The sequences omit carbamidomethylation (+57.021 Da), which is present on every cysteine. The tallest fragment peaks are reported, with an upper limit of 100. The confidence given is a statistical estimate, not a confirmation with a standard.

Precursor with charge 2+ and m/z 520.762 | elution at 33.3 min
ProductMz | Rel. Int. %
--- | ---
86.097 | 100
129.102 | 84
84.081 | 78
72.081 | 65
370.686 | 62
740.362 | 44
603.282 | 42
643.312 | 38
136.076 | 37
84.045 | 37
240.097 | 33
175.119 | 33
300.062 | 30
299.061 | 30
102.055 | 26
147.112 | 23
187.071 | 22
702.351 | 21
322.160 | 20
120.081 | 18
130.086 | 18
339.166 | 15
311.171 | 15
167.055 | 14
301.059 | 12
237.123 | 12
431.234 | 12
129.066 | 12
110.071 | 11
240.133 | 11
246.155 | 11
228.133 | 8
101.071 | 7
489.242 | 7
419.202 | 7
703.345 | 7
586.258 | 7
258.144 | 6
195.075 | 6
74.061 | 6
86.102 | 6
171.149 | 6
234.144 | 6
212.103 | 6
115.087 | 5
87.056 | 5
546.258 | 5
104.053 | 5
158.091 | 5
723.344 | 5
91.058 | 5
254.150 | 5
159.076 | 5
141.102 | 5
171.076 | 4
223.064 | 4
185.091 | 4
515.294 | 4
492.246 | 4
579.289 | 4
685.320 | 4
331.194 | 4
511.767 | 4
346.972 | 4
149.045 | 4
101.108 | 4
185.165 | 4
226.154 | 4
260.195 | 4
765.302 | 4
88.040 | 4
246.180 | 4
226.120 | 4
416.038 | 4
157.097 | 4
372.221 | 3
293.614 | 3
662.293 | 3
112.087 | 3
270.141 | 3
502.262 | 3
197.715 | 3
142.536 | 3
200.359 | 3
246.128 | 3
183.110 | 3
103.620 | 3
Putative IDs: {"(pyro)-QQVVNNEAR": "confident"}
Chemical formula: C42H69N15O16 | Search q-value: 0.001
Explained peaks: {"Imm-V": 72.081, "a1": 84.045, "Imm-N": 87.056, "Imm-Q": 101.071, "Imm-E": 102.055, "Imm-R-NH3": 112.087, "y1-NH3": 158.091, "y1": 175.119, "a2": 212.103, "b2": 240.097, "y2": 246.155, "a3": 311.171, "b3": 339.166, "y4": 489.242, "y5-NH3": 586.258, "y5": 603.282, "y6-NH3": 685.320, "y6": 702.351}

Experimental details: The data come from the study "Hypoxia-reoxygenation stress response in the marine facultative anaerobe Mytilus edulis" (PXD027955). Sample source (organism): Mytilus edulis. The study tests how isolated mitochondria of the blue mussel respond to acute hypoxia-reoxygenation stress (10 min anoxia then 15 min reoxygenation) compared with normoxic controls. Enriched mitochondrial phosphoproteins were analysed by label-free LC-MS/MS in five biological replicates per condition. The proteins had been digested by trypsin. Source instrument: Q Exactive.